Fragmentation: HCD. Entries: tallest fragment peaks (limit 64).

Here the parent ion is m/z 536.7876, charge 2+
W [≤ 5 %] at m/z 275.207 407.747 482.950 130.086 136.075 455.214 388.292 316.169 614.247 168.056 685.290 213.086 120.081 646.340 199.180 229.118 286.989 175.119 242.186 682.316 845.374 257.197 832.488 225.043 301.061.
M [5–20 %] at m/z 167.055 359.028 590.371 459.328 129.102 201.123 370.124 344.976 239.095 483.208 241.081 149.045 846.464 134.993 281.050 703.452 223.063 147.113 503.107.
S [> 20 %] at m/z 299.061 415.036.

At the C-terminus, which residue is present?
Lysine (K).

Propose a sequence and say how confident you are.
#1 [-17.0265]-QEELMALKK, 99%

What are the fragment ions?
{"y1-H2O": 129.102, "y1-NH3": 130.086, "y1": 147.113, "a2": 213.086, "b2": 241.081, "y2-H2O": 257.197, "y2": 275.207, "int. LMA": 316.169, "b3": 370.124, "y3": 388.292, "y7-H2O++": 407.747, "a4": 455.214, "y4": 459.328, "b4": 483.208, "y5": 590.371, "b5": 614.247, "b6": 685.290, "y6": 703.452, "y7": 832.488}

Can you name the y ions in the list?
y1, y2, y3, y4, y5, y6 and y7.